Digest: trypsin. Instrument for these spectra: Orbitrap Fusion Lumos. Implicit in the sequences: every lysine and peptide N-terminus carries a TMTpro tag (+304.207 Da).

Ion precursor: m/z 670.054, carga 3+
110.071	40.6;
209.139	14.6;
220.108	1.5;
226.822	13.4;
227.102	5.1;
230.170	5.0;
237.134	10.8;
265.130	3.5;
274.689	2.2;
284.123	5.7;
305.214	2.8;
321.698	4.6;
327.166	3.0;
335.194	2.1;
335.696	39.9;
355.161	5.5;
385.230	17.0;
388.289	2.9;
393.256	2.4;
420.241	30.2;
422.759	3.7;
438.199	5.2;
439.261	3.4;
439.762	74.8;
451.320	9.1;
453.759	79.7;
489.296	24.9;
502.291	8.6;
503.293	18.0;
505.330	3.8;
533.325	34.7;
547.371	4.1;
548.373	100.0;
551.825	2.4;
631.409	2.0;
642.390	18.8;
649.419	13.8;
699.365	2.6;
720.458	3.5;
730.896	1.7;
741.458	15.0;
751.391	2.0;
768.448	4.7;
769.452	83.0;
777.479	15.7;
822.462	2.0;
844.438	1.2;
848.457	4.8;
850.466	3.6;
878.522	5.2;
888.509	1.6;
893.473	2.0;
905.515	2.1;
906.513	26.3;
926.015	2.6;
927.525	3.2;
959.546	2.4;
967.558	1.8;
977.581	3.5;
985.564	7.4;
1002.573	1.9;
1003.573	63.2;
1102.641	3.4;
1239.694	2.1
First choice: DIHVHVPEGATPK
Confidence in the match: 99%
Modifications: only the fixed ones | Backbone bonds with an ion: 12 of 12 | Order taken from the database: none
What each peak is:
110.071	40.6 "H immonium";
209.139	14.6 "int HV-28";
220.108	1.5 "?";
226.822	13.4 "?";
227.102	5.1 "int PE";
230.170	5.0 "?";
237.134	10.8 "int HV";
265.130	3.5 "?";
274.689	2.2 "y(2)^2";
284.123	5.7 "int PEG";
305.214	2.8 "whole tag";
321.698	4.6 "?";
327.166	3.0 "int GATP";
335.194	2.1 "?";
335.696	39.9 "b(3)^2";
355.161	5.5 "int PEGA";
385.230	17.0 "b(4)^2";
388.289	2.9 "?";
393.256	2.4 "?";
420.241	30.2 "b(1)";
422.759	3.7 "?";
438.199	5.2 "?";
439.261	3.4 "?";
439.762	74.8 "?";
451.320	9.1 "y(1)";
453.759	79.7 "b(5)^2";
489.296	24.9 "?";
502.291	8.6 "y(7)^2";
503.293	18.0 "b(6)^2";
505.330	3.8 "a(2)";
533.325	34.7 "b(2)";
547.371	4.1 "?";
548.373	100.0 "y(2)";
551.825	2.4 "b(7)^2";
631.409	2.0 "y(3)-18";
642.390	18.8 "a(3)";
649.419	13.8 "y(3)";
699.365	2.6 "?";
720.458	3.5 "y(4)";
730.896	1.7 "b(11)^2";
741.458	15.0 "a(4)";
751.391	2.0 "?";
768.448	4.7 "?";
769.452	83.0 "b(4)";
777.479	15.7 "y(5)";
822.462	2.0 "?";
844.438	1.2 "?";
848.457	4.8 "?";
850.466	3.6 "?";
878.522	5.2 "a(5)";
888.509	1.6 "b(5)-18";
893.473	2.0 "?";
905.515	2.1 "?";
906.513	26.3 "b(5)";
926.015	2.6 "?";
927.525	3.2 "?";
959.546	2.4 "?";
967.558	1.8 "?";
977.581	3.5 "?";
985.564	7.4 "y(7)-18";
1002.573	1.9 "?";
1003.573	63.2 "y(7)";
1102.641	3.4 "b(7)";
1239.694	2.1 "y(9)"